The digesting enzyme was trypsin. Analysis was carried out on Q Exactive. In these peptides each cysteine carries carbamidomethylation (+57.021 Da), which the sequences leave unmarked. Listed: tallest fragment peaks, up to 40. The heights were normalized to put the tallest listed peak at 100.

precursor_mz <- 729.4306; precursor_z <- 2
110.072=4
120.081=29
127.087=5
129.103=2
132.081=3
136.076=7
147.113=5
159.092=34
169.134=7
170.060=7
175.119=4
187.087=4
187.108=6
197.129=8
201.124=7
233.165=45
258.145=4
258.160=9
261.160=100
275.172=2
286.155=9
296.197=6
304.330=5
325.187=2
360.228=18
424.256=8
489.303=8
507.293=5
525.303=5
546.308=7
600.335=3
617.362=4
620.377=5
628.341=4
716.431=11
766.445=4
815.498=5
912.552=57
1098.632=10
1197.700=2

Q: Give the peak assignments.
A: 147.11 y1 +K, 275.17 y2 +Q, 489.30 y4 +TL, 617.36 y5 +Q, 716.43 y6 +V, 815.50 y7 +V, 912.55 y8 +P, 1098.63 y9 +W, 1197.70 y10 +V, 261.16 b2 +IF, 360.23 b3 +V, 546.31 b4 +W, 129.10 y1-H2O, 258.15 y2-NH3, 600.34 y5-NH3, 233.17 a2, 169.13 int PV-CO, 197.13 int PV, 258.16 int VW-CO, 286.16 int VW, 296.20 int PVV, 424.26 int PVVQ, 525.30 int PVVQT, 120.08 immonium F, 159.09 immonium W

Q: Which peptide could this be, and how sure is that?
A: IFVWPVVQTLQK (high, 99%)

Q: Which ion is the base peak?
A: Peak m/z 261.160 -> b2: the first 2 residues (IF), charge 1+.